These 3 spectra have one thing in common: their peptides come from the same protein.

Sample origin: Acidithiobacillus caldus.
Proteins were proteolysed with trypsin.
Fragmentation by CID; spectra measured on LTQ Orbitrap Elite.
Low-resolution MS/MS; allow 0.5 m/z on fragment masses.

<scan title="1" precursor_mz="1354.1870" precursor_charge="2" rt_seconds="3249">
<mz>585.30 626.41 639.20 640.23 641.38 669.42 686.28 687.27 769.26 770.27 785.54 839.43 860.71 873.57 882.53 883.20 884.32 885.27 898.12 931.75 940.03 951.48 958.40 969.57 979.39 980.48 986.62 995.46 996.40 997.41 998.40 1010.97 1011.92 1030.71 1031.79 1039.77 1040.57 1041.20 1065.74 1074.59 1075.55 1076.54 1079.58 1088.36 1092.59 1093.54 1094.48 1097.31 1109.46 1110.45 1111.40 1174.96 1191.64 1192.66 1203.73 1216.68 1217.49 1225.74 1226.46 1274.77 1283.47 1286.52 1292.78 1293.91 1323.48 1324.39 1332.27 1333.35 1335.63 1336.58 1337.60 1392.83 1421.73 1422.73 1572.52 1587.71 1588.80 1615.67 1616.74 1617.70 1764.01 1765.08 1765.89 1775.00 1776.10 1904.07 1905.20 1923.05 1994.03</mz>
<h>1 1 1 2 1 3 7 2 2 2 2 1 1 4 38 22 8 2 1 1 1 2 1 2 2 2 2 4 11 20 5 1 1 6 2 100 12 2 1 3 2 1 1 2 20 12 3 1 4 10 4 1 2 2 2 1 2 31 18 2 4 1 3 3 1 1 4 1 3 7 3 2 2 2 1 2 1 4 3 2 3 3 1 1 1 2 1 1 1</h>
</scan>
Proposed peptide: AADTVGDGAADSVRETVPPLVPGVEER
Confidence: very strong
Runners-up: none found
Labelled peaks: 1039.77 -> y20^2, 882.53 -> y16^2, 1225.74 -> y24^2, 1092.59 -> y10, 1093.54 -> y10+i, 686.28 -> y6, 995.46 -> y9, 1615.67 -> b17, 873.57 -> y16-18^2, 1292.78 -> y12, 1764.01 -> y16, 1293.91 -> y12+i, 1616.74 -> b17+i, 1765.08 -> y16+i, 1074.59 -> y10-18

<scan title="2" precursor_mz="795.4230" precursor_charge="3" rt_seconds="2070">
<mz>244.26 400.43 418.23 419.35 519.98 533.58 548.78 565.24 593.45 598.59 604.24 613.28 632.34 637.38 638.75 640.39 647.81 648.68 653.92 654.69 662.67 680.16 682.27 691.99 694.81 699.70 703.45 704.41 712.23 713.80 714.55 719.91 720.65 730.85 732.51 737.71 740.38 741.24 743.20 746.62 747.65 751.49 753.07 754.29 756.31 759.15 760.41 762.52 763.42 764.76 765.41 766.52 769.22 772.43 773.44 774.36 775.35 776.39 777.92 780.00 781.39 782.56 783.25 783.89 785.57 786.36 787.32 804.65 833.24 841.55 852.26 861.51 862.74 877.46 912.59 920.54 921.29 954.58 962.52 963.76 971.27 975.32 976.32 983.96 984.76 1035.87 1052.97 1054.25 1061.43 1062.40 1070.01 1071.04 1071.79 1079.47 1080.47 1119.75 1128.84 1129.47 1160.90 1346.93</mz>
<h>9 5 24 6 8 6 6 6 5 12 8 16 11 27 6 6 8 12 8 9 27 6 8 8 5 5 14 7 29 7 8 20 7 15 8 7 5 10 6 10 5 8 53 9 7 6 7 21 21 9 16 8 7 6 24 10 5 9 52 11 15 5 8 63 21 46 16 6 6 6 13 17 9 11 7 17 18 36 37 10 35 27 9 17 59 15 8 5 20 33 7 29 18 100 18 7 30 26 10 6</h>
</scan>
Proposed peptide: KVSETHTVRGEVVTGTAVDSSPK
Confidence: very strong
Runners-up: none found
Labelled peaks: 1079.47 -> y21^2, 753.07 -> y22^3, 962.52 -> y10, 971.27 -> y19^2, 1128.84 -> y22^2, 1071.04 -> b21^2, 712.23 -> b13^2, 662.67 -> b12^2, 418.23 -> y4, 762.52 -> b14^2, 1061.43 -> y11, 719.91 -> y21^3, 861.51 -> y9, 983.96 -> b19^2, 920.54 -> y18^2, 765.41 -> b7-18, 613.28 -> b11^2, 1035.87 -> y20^2, 703.45 -> y7, 852.26 -> y17^2, 632.34 -> y6, 877.46 -> b17^2, 244.26 -> y2, 647.81 -> y19^3, 682.27 -> b6, 519.98 -> b9^2, 766.52 -> b7-18+i, 783.25 -> b7, 704.41 -> y7+i, 419.35 -> y4+i, 841.55 -> b16^2

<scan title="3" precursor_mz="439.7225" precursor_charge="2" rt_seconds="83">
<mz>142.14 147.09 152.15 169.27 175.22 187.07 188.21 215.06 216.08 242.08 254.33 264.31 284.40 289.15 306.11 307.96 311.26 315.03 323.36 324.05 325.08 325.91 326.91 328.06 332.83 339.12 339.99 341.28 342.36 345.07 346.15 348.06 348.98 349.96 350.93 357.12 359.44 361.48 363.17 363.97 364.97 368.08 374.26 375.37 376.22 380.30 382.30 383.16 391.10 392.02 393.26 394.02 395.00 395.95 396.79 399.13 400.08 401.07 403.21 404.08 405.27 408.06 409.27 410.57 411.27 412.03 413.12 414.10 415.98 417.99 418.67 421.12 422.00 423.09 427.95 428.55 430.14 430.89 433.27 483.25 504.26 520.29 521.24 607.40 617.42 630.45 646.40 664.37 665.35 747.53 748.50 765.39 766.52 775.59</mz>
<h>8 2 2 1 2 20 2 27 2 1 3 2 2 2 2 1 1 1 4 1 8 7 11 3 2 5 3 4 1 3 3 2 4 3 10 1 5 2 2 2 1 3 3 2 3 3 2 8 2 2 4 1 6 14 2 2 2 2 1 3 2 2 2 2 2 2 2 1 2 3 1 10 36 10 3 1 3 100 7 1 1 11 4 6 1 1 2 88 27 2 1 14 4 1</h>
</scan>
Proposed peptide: ITGSSGNSR
Confidence: very strong
Runners-up: none found
Labelled peaks: 430.89 -> precursor-18^2, 664.37 -> y7, 665.35 -> y7+i, 215.06 -> b2, 187.07 -> a2, 765.39 -> y8, 520.29 -> y5, 433.27 -> y4, 607.40 -> y6, 341.28 -> b4-18, 521.24 -> y5+i, 766.52 -> y8+i, 376.22 -> y3, 646.40 -> y7-18

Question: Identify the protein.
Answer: Carboxysome shell protein (BAE27_10680, A0A1E7YL28).

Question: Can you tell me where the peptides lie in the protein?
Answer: AADTVGDGAADSVRETVPPLVPGVEER (64-90), KVSETHTVRGEVVTGTAVDSSPK (367-389), ITGSSGNSR (797-805).

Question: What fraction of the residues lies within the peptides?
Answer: 59 of 818 amino acid residues (7%).